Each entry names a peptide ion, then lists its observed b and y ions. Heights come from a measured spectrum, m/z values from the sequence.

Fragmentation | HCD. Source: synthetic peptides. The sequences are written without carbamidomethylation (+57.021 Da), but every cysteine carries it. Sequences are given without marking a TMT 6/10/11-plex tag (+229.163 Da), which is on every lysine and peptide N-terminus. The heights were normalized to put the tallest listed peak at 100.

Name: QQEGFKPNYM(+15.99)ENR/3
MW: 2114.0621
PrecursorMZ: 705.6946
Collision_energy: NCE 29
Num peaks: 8
175.119 18 y1+
289.162 55 y2+
358.229 18 b1+
588.843 100 b6++
615.330 18 b3+
694.390 9 b8++
750.877 18 y10++
913.961 18 b11++

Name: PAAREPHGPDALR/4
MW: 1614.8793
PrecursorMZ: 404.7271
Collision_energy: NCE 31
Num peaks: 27
175.119 46 y1+
286.164 74 y5++
288.203 11 y2+
313.203 30 b4++
314.674 22 y6++
330.189 44 b7+++
349.196 15 b8+++
359.240 63 y3+
377.724 69 b5++
383.204 15 y7++
398.260 12 b2+
419.889 26 b10+++
426.250 94 b6++
431.730 11 y8++
443.568 2 b11+++
469.297 8 b3+
474.267 100 y4+
494.780 76 b7++
523.291 44 b8++
571.320 48 y5+
628.341 67 y6+
645.339 4 y12++
664.849 4 b11++
754.441 3 b5+
765.400 4 y7+
851.494 4 b6+
862.453 3 y8+

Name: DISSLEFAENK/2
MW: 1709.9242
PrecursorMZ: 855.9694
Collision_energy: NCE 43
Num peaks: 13
345.197 100 b1+
376.276 26 y1+
458.281 20 b2+
490.319 22 y2+
545.313 27 b3+
619.361 9 y3+
632.345 30 b4+
690.398 12 y4+
745.429 9 b5+
837.467 11 y5+
874.472 36 b6+
1021.540 7 b7+
1092.578 6 b8+

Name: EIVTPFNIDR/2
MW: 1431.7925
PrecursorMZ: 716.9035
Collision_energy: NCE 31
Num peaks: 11
175.119 100 y1+
359.213 62 b1+
472.297 38 b2+
571.365 50 b3+
672.413 75 b4+
761.394 25 y6+
862.442 25 y7+
961.510 25 y8+
1030.577 12 b7+
1074.594 25 y9+
1258.688 25 b9+

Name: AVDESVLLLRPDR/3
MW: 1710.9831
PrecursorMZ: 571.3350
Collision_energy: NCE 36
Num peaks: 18
175.119 70 y1+
301.207 8 b1+
385.238 2 y6++
387.199 14 y3+
400.276 3 b2+
441.780 3 y7++
515.303 19 b3+
534.830 11 y9++
599.351 26 y10++
644.345 15 b4+
656.865 4 y11++
663.403 7 b10++
706.399 11 y12++
731.377 26 b5+
769.443 100 b12++
830.446 25 b6+
943.530 14 b7+
1056.614 1 b8+

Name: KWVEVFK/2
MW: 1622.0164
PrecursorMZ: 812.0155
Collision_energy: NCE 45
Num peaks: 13
376.276 48 y1+
501.313 10 b4++
523.344 40 y2+
587.428 100 b1+
622.413 19 y3+
751.455 14 y4+
773.507 47 b2+
850.524 10 y5+
872.576 32 b3+
1001.618 61 b4+
1036.603 10 y6+
1100.687 11 b5+
1247.755 8 b6+

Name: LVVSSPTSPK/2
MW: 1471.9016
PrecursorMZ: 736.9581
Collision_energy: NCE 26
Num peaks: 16
343.254 63 b1+
376.276 9 y1+
442.323 89 b2+
473.328 83 y2+
541.391 81 b3+
560.361 18 y3+
628.423 40 b4+
661.408 7 y4+
715.455 83 b5+
758.461 100 y5+
845.493 41 y6+
913.556 12 b7+
932.525 88 y7+
1000.588 34 b8+
1031.593 71 y8+
1130.662 51 y9+

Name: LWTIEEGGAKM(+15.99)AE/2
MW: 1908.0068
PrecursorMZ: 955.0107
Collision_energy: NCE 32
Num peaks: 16
343.254 100 b1+
529.334 50 b2+
630.381 43 b3+
723.391 7 y4+
743.465 29 b4+
772.448 50 b10++
845.966 21 b11++
851.449 7 y6+
872.508 36 b5+
881.484 21 b12++
908.471 21 y7+
1001.551 29 b6+
1037.513 7 y8+
1166.556 21 y9+
1279.640 7 y10+
1380.688 7 y11+

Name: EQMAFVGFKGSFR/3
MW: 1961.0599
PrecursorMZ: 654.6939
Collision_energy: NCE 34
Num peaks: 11
175.119 100 y1+
359.213 67 b1+
487.271 33 b2+
514.298 33 y7++
618.312 67 b3+
672.885 33 y10++
689.349 100 b4+
748.920 33 b9++
802.434 67 y12++
836.417 67 b5+
894.481 67 b12++

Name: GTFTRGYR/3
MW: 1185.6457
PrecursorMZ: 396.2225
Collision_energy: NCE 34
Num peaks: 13
175.119 60 y1+
276.156 5 y4++
287.192 11 b1+
326.680 4 y5++
338.182 10 y2+
388.239 100 b2+
395.204 86 y3+
396.732 24 b5++
400.214 10 y6++
425.243 17 b6++
450.738 9 y7++
506.774 34 b7++
535.308 60 b3+

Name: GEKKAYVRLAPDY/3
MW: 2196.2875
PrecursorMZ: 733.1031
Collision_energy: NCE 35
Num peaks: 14
182.081 14 y1+
297.108 29 y2+
387.250 11 b3++
394.161 100 y3+
416.234 29 b2+
465.198 14 y4+
565.879 21 b4++
601.397 25 b5++
682.929 29 b6++
732.463 54 b7++
810.514 36 b8++
891.538 25 y11++
996.515 14 y8+
1067.552 11 y9+

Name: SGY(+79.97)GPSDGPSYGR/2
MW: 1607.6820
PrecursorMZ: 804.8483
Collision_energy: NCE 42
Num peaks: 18
175.119 17 y1+
232.140 8 y2+
317.202 14 b1+
374.224 12 b2+
395.204 6 y3+
482.236 2 y4+
579.289 8 y5+
617.253 10 b3+
636.310 100 y6+
674.275 11 b4+
751.337 2 y7+
838.369 1 y8+
858.360 2 b6+
935.422 3 y9+
973.387 13 b7+
992.443 4 y10+
1030.408 4 b8+
1292.494 1 y12+